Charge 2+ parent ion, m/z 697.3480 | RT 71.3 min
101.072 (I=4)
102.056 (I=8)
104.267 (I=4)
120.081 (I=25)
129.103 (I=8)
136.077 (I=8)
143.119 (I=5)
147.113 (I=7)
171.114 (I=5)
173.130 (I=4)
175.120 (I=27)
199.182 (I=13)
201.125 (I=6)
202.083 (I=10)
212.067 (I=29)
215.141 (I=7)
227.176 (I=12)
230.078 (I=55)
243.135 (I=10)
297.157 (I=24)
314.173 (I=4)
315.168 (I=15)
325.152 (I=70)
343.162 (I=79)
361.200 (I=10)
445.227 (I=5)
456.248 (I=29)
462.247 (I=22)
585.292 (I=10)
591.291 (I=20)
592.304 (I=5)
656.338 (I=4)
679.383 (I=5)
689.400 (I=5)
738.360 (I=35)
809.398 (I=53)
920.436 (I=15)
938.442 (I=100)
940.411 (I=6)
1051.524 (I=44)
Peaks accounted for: y1 (175.12), y2 (361.20), y3 (462.25), y4 (591.29), y5 (738.36), y6 (809.40), y7 (938.44), y8 (1051.52), b3 (230.08), b4 (343.16), b5 (456.25), b6 (585.29), y7-H2O (920.44), b3-H2O (212.07), b4-H2O (325.15), a3 (202.08), a4 (315.17), SL-CO internal (173.13), LI-CO internal (199.18), SL internal (201.13), IE-CO internal (215.14), LI internal (227.18), IE internal (243.14), IEA internal (314.17), E immonium (102.06), F immonium (120.08)
Candidates, best first:
1. (fo)-GGSLIEAFETWR (high)
PTMs: formylation on the N-terminus; Elemental formula: C63H92N16O20; Calculated mass: 1392.6674 Da; Precursor error: +10.1 ppm; Cleavages seen: 9 of 11; Protein: Dihydropyrimidinase (DPYS, Q14117); Location: 107-118; Taxon: Homo sapiens; Precursor neutral mass: 1392.681 Da

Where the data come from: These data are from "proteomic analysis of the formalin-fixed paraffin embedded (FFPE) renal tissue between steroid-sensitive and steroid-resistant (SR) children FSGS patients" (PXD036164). The sample derives from Homo sapiens. Experimental condition: material: kidney biopsy, formalin-fixed paraffin-embedded; clinical group: focal segmental glomerulosclerosis (children). Proteolysis was carried out with trypsin. Instrument: Q Exactive HF (fragmentation by HCD).